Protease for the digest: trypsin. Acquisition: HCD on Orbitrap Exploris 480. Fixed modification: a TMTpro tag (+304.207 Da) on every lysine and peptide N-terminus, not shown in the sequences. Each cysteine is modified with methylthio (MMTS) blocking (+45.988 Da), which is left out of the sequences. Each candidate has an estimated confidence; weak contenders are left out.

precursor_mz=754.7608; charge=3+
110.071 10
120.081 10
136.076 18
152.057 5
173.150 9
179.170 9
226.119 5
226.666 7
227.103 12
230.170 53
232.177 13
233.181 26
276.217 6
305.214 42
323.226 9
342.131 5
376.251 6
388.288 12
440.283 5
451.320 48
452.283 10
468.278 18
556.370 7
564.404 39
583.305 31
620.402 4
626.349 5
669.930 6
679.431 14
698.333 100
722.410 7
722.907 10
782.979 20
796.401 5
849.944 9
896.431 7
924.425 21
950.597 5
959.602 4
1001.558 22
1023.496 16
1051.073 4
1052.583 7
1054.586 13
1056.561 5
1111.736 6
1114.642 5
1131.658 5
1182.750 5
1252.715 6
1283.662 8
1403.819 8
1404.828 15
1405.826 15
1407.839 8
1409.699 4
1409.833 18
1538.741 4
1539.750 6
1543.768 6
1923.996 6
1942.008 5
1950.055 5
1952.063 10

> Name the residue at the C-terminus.
Lysine (K).

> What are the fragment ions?
mz,ion
698.333,b3
451.320,y1
305.214,tag ion
564.404,y2
583.305,b2
1001.558,internal PEVQKD
924.425,b5
782.979,y8++
468.278,b1
136.076,immonium Y
1023.496,b6
679.431,y3
227.103,internal PE
849.944,b9++
556.370,y4++
896.431,a5
1111.736,y4
669.930,y6++
440.283,a1
342.131,internal DPE
620.402,y5++

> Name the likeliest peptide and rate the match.
YDDPEVQKDIK (very high)